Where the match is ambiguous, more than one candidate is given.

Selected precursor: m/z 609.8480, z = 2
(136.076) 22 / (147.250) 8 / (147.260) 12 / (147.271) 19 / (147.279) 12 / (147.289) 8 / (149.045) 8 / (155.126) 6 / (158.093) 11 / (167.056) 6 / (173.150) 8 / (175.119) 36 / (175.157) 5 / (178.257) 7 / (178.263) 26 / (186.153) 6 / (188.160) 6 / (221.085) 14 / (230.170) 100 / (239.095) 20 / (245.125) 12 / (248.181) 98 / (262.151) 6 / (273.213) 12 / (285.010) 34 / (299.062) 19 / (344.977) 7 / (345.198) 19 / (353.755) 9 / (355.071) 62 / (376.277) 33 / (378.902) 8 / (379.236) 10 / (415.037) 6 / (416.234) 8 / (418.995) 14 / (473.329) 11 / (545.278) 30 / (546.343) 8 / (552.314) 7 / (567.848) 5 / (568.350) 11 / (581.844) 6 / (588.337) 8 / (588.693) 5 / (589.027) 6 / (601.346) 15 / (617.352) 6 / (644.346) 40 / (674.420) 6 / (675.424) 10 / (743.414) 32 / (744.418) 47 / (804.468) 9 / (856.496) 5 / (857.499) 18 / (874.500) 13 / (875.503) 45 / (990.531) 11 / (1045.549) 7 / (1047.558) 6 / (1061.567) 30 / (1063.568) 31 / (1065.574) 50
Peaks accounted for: 158.093 y1-NH3+, 175.119 y1+, 230.170 tag ion, 245.125 y2-NH3+, 262.151 y2+, 345.198 b1+, 416.234 b2+, 545.278 b3+, 644.346 b4+, 674.420 y6+, 743.414 b5+, 856.496 b6+, 874.500 y8+
Call: [TMT6plex]-DAEVVLTSR
Assignment confidence: firm
Competing matches: none found
Modifications: a TMT 6/10/11-plex tag on the N-terminus
Monoisotopic mass: 1217.6819 Da
Error: -0.3 ppm
Share of listed intensity explained: 27%
Bonds covered: 8 of 8
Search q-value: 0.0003
Residues the ladder does not order: none

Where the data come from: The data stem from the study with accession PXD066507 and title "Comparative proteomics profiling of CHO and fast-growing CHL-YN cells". Sample species: Cricetulus griseus. Conditions of this sample: tmt channels: CHO-K1-IgG cells, CHL-YN-IgG cells, lung tissue (triplicates); fraction: 24. The peptides result from digestion with trypsin. Note that the data were acquired on Orbitrap Fusion Lumos with HCD fragmentation.